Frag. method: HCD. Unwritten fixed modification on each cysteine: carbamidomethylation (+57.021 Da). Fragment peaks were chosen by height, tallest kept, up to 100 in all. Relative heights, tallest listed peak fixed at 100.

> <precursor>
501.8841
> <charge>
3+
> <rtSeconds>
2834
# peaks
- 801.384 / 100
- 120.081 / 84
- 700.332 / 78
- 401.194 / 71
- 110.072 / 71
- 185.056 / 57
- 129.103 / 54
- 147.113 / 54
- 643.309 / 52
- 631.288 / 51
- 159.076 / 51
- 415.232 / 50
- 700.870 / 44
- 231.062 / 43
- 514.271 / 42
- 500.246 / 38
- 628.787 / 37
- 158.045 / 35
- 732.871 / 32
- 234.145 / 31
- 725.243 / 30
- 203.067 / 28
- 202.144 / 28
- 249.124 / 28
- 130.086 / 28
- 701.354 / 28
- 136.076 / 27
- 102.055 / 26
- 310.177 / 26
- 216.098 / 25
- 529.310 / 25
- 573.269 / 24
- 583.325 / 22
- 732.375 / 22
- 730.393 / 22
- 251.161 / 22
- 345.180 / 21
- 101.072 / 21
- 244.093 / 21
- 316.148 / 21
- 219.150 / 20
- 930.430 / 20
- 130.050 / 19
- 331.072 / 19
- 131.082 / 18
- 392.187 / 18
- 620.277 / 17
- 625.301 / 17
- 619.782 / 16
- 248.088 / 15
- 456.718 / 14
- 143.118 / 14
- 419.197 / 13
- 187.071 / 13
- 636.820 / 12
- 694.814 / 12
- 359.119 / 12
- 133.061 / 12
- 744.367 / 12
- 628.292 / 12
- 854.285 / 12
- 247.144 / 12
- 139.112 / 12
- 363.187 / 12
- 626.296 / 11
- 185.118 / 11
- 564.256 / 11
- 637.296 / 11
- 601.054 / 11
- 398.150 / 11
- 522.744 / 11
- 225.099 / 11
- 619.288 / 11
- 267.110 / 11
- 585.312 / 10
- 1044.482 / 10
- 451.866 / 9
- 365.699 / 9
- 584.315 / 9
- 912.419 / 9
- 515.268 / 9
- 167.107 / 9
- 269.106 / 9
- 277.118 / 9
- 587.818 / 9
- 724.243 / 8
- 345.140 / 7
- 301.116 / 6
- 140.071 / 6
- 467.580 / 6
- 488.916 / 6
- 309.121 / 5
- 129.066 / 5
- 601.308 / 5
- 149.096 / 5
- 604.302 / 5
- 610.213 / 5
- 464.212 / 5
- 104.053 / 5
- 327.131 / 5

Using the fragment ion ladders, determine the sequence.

The precursor sits at m/z 501.8841 with charge 3+, so the neutral mass is 1502.630 Da.

y series, C-terminal end first, starting from the mass of water plus a proton (19.018):
y1 147.113: +128.095 = K
y2 234.145: +87.032 = S
y3 363.187: +129.042 = E
y4 500.246: +137.059 = H
y5 631.288: +131.042 = M
y6 744.367: +113.079 = L/I
y7 801.384: +57.017 = G
y8 930.430: +129.046 = E
y9 1044.482: +114.052 = N
Interval from the last y ion to the full peptide (MH+): 459.16 = a gap that this step does not resolve

b ladder (N-terminus first), start = proton (1.007):
b2 231.062: +230.055 = a gap consistent with D + D
b3 359.119: +128.057 = Q

Between the cleavages of b 359.119 and y 1044.482, by the precursor mass: 101.04 = T

Partial sequence: [gap 230.055]QTNEGLMHESK. L is written for L/I.

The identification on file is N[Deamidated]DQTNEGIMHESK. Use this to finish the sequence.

230.055 = N[Deamidated]D (calculated 230.054)
Peptide mass: 1502.631 Da (calculated).

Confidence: very high, 99%
Labelled peaks:
ion	m/z
imm(Q)	101.072
imm(E)	102.055
imm(M)	104.053
imm(H)	110.072
y1-H2O	129.103
y1-NH3	130.086
y1	147.113
a2	203.067
b2	231.062
y2	234.145
internal NEG	301.116
y5++	316.148
internal DQT-H2O	327.131
internal DQT	345.140
y3-H2O	345.180
b3	359.119
y3	363.187
internal MHE	398.150
y8-H2O++	456.718
y4	500.246
y9++	522.744
y10-H2O++	564.256
y10++	573.269
y11-H2O++	628.292
y11-NH3++	628.787
y5	631.288
y11++	637.296
y12++	694.814
y6	744.367
y7	801.384
y8-H2O	912.419
y8	930.430
y9	1044.482